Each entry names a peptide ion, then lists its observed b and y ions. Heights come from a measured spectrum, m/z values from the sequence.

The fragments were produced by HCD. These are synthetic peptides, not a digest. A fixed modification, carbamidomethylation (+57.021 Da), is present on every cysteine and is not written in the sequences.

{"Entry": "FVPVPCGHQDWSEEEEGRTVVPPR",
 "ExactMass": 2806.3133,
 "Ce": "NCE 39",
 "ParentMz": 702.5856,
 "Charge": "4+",
 "msms": [[175.119,0.68,"y1"],[247.144,0.27,"b2"],[272.172,0.16,"y2"],[369.224,0.71,"y3"],[441.269,0.31,"y8(2+)"],[468.293,0.15,"y4"],[505.791,0.30,"y9(2+)"],[567.361,0.11,"y5"],[570.312,0.18,"y10(2+)"],[634.833,0.18,"y11(2+)"],[668.409,0.16,"y6"],[684.324,0.17,"y17(3+)"],[699.355,0.09,"y12(2+)"],[742.871,0.54,"y13(2+)"],[756.675,0.11,"y19(3+)"],[757.370,0.19,"b7"],[789.026,0.36,"y20(3+)"],[835.910,1.00,"y14(2+)"],[893.424,0.55,"y15(2+)"],[894.429,0.37,"b8"],[957.453,0.67,"y16(2+)"],[1025.983,0.13,"y17(2+)"],[1054.493,0.34,"y18(2+)"],[1134.509,0.21,"y19(2+)"],[1183.035,0.14,"y20(2+)"]]}

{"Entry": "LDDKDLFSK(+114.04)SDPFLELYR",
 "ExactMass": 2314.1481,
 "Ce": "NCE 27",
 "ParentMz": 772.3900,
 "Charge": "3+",
 "msms": [[175.119,0.04,"y1"],[229.118,0.08,"b2"],[338.182,0.05,"y2"],[344.145,0.03,"b3"],[451.266,0.08,"y3"],[469.261,0.48,"y7(2+)"],[472.240,0.04,"b4"],[526.774,0.03,"y8(2+)"],[580.309,0.21,"y4"],[587.267,0.08,"b5"],[588.798,0.07,"b9(2+)"],[632.314,0.05,"b10(2+)"],[689.828,0.37,"b11(2+)"],[691.359,0.09,"y10(2+)"],[693.393,0.23,"y5"],[700.351,0.16,"b6"],[734.875,0.09,"y11(2+)"],[738.354,0.02,"b12(2+)"],[808.409,0.06,"y12(2+)"],[811.888,0.04,"b13(2+)"],[840.461,0.14,"y6"],[847.420,0.23,"b7"],[864.951,0.03,"y13(2+)"],[868.430,0.03,"b14(2+)"],[922.465,0.04,"y14(2+)"],[934.452,0.10,"b8"],[937.514,1.00,"y7"],[986.512,0.03,"y15(2+)"],[989.494,0.02,"b16(2+)"],[1044.026,0.06,"y16(2+)"],[1052.541,0.18,"y8"],[1101.539,0.06,"y17(2+)"],[1139.573,0.23,"y9"],[1176.589,0.03,"b9"],[1263.622,0.02,"b10"],[1378.649,0.14,"b11"]]}

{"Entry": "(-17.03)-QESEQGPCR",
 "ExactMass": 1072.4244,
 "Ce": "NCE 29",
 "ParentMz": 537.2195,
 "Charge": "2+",
 "msms": [[175.119,0.15,"y1"],[241.082,0.06,"b2"],[309.145,0.05,"y5(2+)"],[328.114,0.11,"b3"],[335.150,0.04,"y2"],[417.182,0.03,"y7(2+)"],[432.202,0.28,"y3"],[457.157,0.09,"b4"],[489.224,1.00,"y4"],[585.215,0.04,"b5"],[617.282,0.37,"y5"],[642.237,0.09,"b6"],[746.325,0.03,"y6"],[833.357,0.02,"y7"]]}

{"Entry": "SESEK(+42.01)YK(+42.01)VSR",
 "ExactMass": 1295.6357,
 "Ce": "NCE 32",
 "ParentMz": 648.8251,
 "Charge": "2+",
 "msms": [[175.119,0.31,"y1"],[217.082,0.58,"b2"],[262.151,0.50,"y2"],[304.114,0.12,"b3"],[361.219,0.38,"y3"],[432.751,0.18,"y6(2+)"],[433.157,0.04,"b4"],[497.272,0.04,"y7(2+)"],[531.325,0.54,"y4"],[540.788,0.10,"y8(2+)"],[603.262,0.04,"b5"],[694.388,1.00,"y5"],[864.494,0.53,"y6"],[993.536,0.21,"y7"],[1080.568,0.56,"y8"]]}

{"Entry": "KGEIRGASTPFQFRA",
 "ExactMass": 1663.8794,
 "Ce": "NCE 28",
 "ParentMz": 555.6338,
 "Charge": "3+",
 "msms": [[315.166,0.01,"b3"],[356.709,0.03,"b7(2+)"],[383.206,0.57,"y6(2+)"],[393.224,0.06,"y3"],[400.225,0.04,"b8(2+)"],[433.730,0.05,"y7(2+)"],[450.749,0.22,"b9(2+)"],[499.275,0.03,"b10(2+)"],[521.283,0.16,"y4"],[572.809,0.04,"b11(2+)"],[619.325,0.03,"y11(2+)"],[636.838,0.04,"b12(2+)"],[668.352,0.13,"y5"],[675.867,0.11,"y12(2+)"],[740.389,0.10,"y13(2+)"],[765.404,0.32,"y6"],[768.900,1.00,"y14(2+)"],[866.452,0.03,"y7"],[900.490,0.08,"b9"]]}

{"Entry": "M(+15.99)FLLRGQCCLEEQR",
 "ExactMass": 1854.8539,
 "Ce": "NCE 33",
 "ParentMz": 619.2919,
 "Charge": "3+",
 "msms": [[175.119,0.15,"y1"],[295.111,0.21,"b2"],[303.178,0.34,"y2"],[408.195,0.19,"b3"],[431.734,0.02,"b7(2+)"],[432.220,0.21,"y3"],[497.708,0.02,"y7(2+)"],[511.749,0.02,"b8(2+)"],[561.263,0.36,"y4"],[668.298,0.19,"y10(2+)"],[674.347,0.23,"y5"],[677.380,0.02,"b5"],[724.840,0.75,"y11(2+)"],[734.402,0.01,"b6"],[781.382,1.00,"y12(2+)"],[834.377,0.15,"y6"],[854.917,0.37,"y13(2+)"],[862.460,0.04,"b7"],[994.408,0.07,"y7"],[1022.491,0.03,"b8"],[1179.488,0.06,"y9"]]}

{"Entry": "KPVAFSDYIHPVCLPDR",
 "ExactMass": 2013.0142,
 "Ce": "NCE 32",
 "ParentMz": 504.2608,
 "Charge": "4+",
 "msms": [[175.119,0.31,"y1"],[194.103,0.14,"y3(2+)"],[226.155,0.06,"b2"],[272.168,0.01,"b5(2+)"],[290.146,0.07,"y2"],[315.684,0.01,"b6(2+)"],[325.223,0.10,"b3"],[387.199,1.00,"y3"],[396.261,0.46,"b4"],[428.721,0.08,"y7(2+)"],[497.250,0.21,"y8(2+)"],[500.283,0.11,"y4"],[543.329,0.32,"b5"],[553.792,0.04,"y9(2+)"],[579.801,0.13,"b10(2+)"],[628.327,0.04,"b11(2+)"],[630.361,0.06,"b6"],[635.324,0.13,"y10(2+)"],[660.313,0.08,"y5"],[677.861,0.19,"b12(2+)"],[692.838,0.13,"y11(2+)"],[736.354,0.10,"y12(2+)"],[745.388,0.14,"b7"],[757.877,0.13,"b13(2+)"],[759.382,0.05,"y6"],[856.435,0.61,"y7"],[908.451,0.02,"b8"],[993.493,0.07,"y8"],[1021.535,0.05,"b9"],[1158.594,0.06,"b10"]]}

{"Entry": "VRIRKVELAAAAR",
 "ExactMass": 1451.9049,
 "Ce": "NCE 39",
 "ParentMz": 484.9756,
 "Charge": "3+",
 "msms": [[175.119,0.96,"y1"],[194.619,0.01,"y4(2+)"],[246.156,0.08,"y2"],[256.177,0.12,"b2"],[263.185,0.11,"b4(2+)"],[317.193,0.21,"y3"],[327.232,0.15,"b5(2+)"],[369.261,0.02,"b3"],[376.766,0.04,"b6(2+)"],[388.230,0.58,"y4"],[441.288,0.38,"b7(2+)"],[459.267,1.00,"y5"],[497.830,0.10,"b8(2+)"],[525.362,0.18,"b4"],[533.348,0.30,"b9(2+)"],[542.833,0.04,"y10(2+)"],[568.867,0.56,"b10(2+)"],[572.352,0.58,"y6"],[599.375,0.31,"y11(2+)"],[604.385,0.51,"b11(2+)"],[639.904,0.16,"b12(2+)"],[677.425,0.02,"y12(2+)"],[701.394,0.36,"y7"],[800.462,0.10,"y8"],[881.568,0.02,"b7"],[928.557,0.07,"y9"]]}

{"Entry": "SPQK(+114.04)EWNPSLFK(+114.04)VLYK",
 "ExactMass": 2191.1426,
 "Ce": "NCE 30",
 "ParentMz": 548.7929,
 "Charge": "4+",
 "msms": [[147.113,0.32,"y1"],[185.092,0.23,"b2"],[261.668,0.01,"y4(2+)"],[278.148,0.02,"b4(2+)"],[310.176,0.52,"y2"],[313.151,0.04,"b3"],[342.211,0.03,"y7(3+)"],[342.669,0.04,"b5(2+)"],[382.737,0.06,"y5(2+)"],[403.573,0.05,"y9(3+)"],[423.260,0.30,"y3"],[435.709,0.08,"b6(2+)"],[456.271,0.10,"y6(2+)"],[492.730,0.13,"b7(2+)"],[512.813,0.05,"y7(2+)"],[522.329,0.37,"y4"],[541.257,0.03,"b8(2+)"],[555.289,0.06,"b4"],[556.329,0.03,"y8(2+)"],[557.614,0.01,"b12(3+)"],[584.773,0.07,"b9(2+)"],[604.856,1.00,"y9(2+)"],[641.315,0.04,"b10(2+)"],[661.877,0.06,"y10(2+)"],[684.331,0.13,"b5"],[714.849,0.02,"b11(2+)"],[764.466,0.19,"y5"],[870.410,0.09,"b6"],[911.535,0.24,"y6"],[984.453,0.11,"b7"],[1024.619,0.12,"y7"],[1111.651,0.09,"y8"],[1208.704,0.05,"y9"]]}

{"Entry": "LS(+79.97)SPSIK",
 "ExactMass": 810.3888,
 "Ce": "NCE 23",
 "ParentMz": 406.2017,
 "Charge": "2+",
 "msms": [[147.113,0.28,"y1"],[222.644,0.09,"y4(2+)"],[260.197,0.07,"y2"],[281.090,0.36,"b2"],[347.229,0.06,"y3"],[444.282,0.46,"y4"],[531.314,0.89,"y5"],[698.312,1.00,"y6"]]}

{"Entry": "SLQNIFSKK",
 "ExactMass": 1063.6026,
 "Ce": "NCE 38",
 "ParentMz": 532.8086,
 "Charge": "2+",
 "msms": [[147.113,0.53,"y1"],[201.123,0.53,"b2"],[275.208,0.45,"y2"],[329.182,0.15,"b3"],[362.240,0.71,"y3"],[432.751,0.03,"y7(2+)"],[443.225,0.15,"b4"],[489.293,0.08,"y8(2+)"],[509.308,1.00,"y4"],[556.309,0.04,"b5"],[622.392,0.35,"y5"],[736.435,0.80,"y6"],[864.494,0.67,"y7"]]}